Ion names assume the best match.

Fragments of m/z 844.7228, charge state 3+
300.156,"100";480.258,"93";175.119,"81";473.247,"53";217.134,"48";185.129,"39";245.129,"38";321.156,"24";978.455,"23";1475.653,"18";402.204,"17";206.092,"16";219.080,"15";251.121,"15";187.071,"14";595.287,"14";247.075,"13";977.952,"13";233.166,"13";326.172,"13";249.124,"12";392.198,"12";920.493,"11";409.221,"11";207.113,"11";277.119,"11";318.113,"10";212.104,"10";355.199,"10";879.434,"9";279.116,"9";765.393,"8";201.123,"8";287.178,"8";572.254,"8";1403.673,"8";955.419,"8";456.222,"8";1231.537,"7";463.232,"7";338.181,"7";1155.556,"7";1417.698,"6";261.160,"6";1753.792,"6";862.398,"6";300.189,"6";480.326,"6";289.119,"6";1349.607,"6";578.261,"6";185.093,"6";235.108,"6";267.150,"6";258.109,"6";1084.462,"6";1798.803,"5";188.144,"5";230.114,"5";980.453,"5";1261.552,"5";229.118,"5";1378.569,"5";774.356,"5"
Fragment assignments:
| m/z | ion |
|---|---|
| 175.119 | y1 +R |
| 338.181 | y2 +Y |
| 409.221 | y3 +A |
| 480.258 | y4 +A |
| 595.287 | y5 +D |
| 765.393 | y7 +GI |
| 879.434 | y8 +N |
| 1155.556 | y10 +FE |
| 977.952 | y17++ |
| 185.129 | b2 +IA |
| 300.156 | b3 +D |
| 578.261 | b5 +MF |
| 321.156 | y2-NH3 |
| 392.198 | y3-NH3 |
| 463.232 | y4-NH3 |
| 862.398 | y8-NH3 |
| 187.071 | int AD |
| 201.123 | int TV |
| 207.113 | int AY-CO |
| 217.134 | int FP-CO |
| 219.080 | int DM-CO |
| 229.118 | int ID |
| 235.108 | int AY |
| 245.129 | int FP |
| 247.075 | int DM |
| 249.124 | int FE-CO |
| 251.121 | int MF-CO |
| 258.109 | int DAA |
| 277.119 | int FE |
| 279.116 | int MF |
| 318.113 | int ADM |
| 978.455 | y17++ 13C |
Leading candidate: IADMFPFFEGTVFENGIDAAYR plus a sodium ion in place of a proton (+21.982 Da), site not determined (confidence 90%)
Neutral mass: 2531.147 Da

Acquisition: Enzymatic digestion was performed using trypsin. Peptide fragmentation: HCD.